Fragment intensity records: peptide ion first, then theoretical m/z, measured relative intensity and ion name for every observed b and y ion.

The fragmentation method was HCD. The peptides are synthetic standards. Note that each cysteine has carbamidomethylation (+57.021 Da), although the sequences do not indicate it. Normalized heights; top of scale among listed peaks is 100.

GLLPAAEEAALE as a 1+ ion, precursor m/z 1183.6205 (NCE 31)
MZ: 923.483 I: 100 ann: b10
MZ: 852.446 I: 77 ann: b9
MZ: 900.431 I: 66 ann: y9
MZ: 523.324 I: 55 ann: b6
MZ: 781.409 I: 44 ann: b8
MZ: 284.197 I: 39 ann: b3
MZ: 652.366 I: 36 ann: b7
MZ: 381.250 I: 17 ann: b4
MZ: 452.287 I: 16 ann: b5
MZ: 171.113 I: 12 ann: b2
MZ: 261.145 I: 12 ann: y2
MZ: 532.261 I: 12 ann: y5
MZ: 1036.567 I: 12 ann: b11

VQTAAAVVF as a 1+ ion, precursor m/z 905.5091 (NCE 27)
MZ: 542.293 I: 100 ann: b6
MZ: 641.362 I: 87 ann: b7
MZ: 471.256 I: 26 ann: b5
MZ: 228.134 I: 21 ann: b2
MZ: 740.430 I: 17 ann: b8
MZ: 329.182 I: 14 ann: b3
MZ: 400.219 I: 11 ann: b4
MZ: 265.155 I: 6 ann: y2
MZ: 577.334 I: 1 ann: y6
MZ: 678.382 I: 1 ann: y7

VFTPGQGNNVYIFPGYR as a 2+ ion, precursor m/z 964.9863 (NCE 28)
MZ: 791.394 I: 100 ann: y14^2
MZ: 492.257 I: 28 ann: y4
MZ: 841.918 I: 27 ann: y15^2
MZ: 639.325 I: 26 ann: y5
MZ: 915.472 I: 19 ann: y7
MZ: 247.144 I: 9 ann: b2
MZ: 1299.648 I: 9 ann: y11
MZ: 1581.781 I: 9 ann: y14
MZ: 752.409 I: 7 ann: y6
MZ: 348.192 I: 6 ann: b3
MZ: 1014.541 I: 5 ann: y8
MZ: 1128.584 I: 3 ann: y9
MZ: 1484.728 I: 3 ann: y13
MZ: 175.119 I: 2 ann: y1
MZ: 630.325 I: 2 ann: b6
MZ: 714.357 I: 2 ann: y12^2
MZ: 1242.627 I: 2 ann: y10
MZ: 395.204 I: 1 ann: y3
MZ: 1290.648 I: 1 ann: b12
MZ: 1427.707 I: 1 ann: y12

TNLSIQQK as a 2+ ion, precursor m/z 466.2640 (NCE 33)
MZ: 216.098 I: 100 ann: b2
MZ: 603.346 I: 77 ann: y5
MZ: 716.430 I: 49 ann: y6
MZ: 516.314 I: 39 ann: y4
MZ: 275.171 I: 28 ann: y2
MZ: 147.113 I: 22 ann: y1
MZ: 403.230 I: 20 ann: y3
MZ: 329.182 I: 16 ann: b3
MZ: 830.473 I: 7 ann: y7
MZ: 416.214 I: 1 ann: b4